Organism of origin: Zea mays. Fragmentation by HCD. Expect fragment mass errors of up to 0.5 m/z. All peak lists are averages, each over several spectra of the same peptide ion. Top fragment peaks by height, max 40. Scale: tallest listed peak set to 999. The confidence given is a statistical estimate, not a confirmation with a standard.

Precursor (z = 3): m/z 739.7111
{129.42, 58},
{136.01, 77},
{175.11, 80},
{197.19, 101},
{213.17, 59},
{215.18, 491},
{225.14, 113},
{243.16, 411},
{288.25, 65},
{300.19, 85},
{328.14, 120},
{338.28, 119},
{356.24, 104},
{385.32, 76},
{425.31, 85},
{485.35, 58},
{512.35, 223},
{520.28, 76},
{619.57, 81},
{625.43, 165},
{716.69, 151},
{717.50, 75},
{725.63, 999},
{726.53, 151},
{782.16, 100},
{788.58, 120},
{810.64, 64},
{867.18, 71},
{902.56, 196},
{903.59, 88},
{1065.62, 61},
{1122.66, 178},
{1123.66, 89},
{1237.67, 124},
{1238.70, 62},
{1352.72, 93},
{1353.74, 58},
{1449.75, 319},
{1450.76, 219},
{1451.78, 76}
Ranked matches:
- EILELGLPDDGYNYLSHLR (almost certain)
Molecular formula: C100H153N25O32 | Theoretical neutral mass: 2216.1113 Da | Cleavages seen: 17 of 18 | Stretches of unproven order: E1-I2
Peak annotations: 136.01 imm(Y); 175.11 y1; 213.17 y3 2+; 215.18 a2; 225.14 b2-H2O; 243.16 b2; 288.25 y2; 328.14 a3 or b6 2+; 338.28 b3-H2O; 356.24 b3; 425.31 y3; 485.35 b4; 512.35 y4; 619.57 y10 2+; 625.43 y5; 716.69 y12-H2O 2+; 725.63 y12 2+; 782.16 y13 2+; 788.58 y6; 810.64 y14 2+; 867.18 y15 2+; 902.56 y7; 903.59 y7 iso1; 1065.62 y8; 1122.66 y9; 1123.66 y9 iso1; 1237.67 y10; 1238.70 y10 iso1; 1352.72 y11; 1353.74 y11 iso1; 1449.75 y12; 1450.76 y12 iso1